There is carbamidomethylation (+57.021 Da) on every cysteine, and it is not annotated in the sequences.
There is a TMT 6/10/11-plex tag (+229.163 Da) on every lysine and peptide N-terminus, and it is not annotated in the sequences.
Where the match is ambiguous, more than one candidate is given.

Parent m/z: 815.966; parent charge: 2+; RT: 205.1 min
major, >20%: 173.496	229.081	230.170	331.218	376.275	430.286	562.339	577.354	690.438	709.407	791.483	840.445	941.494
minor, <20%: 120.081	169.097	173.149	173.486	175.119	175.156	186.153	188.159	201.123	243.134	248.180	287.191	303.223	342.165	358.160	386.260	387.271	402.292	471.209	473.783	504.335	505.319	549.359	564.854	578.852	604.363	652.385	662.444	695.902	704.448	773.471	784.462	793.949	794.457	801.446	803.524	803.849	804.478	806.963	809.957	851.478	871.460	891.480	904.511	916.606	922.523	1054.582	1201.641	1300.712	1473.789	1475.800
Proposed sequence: TVFLTMFGEK [0.99]
PTMs: only the fixed ones; Chemical formula: C71[13C]8H125N13[15N]2O19S; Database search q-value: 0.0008; Measured neutral mass: 1629.917 Da; Specificity: one end was not made by the enzyme
What each peak is: tag ion 230.170; y1 376.275; b3 577.354; b2 430.286; b1 331.218; b4 690.438; y6 941.494; y3 562.339; y4 709.407; y5 840.445; b5 791.483; Imm-F 120.081; a3 549.359; a1 303.223; y8 1201.641; a2 402.292; b6 922.523; y7 1054.582; y2 505.319; b5-H2O 773.471; b6-H2O 904.511; a4 662.444; y9 1300.712; precursor-H2O^2 806.963

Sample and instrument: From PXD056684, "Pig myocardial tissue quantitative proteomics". The sample was sourced from Sus scrofa domesticus. Conditions of this sample: strain: Large White; material: myocardial tissue. Proteins were proteolysed with trypsin. Fragmentation: HCD; instrument: Orbitrap Fusion.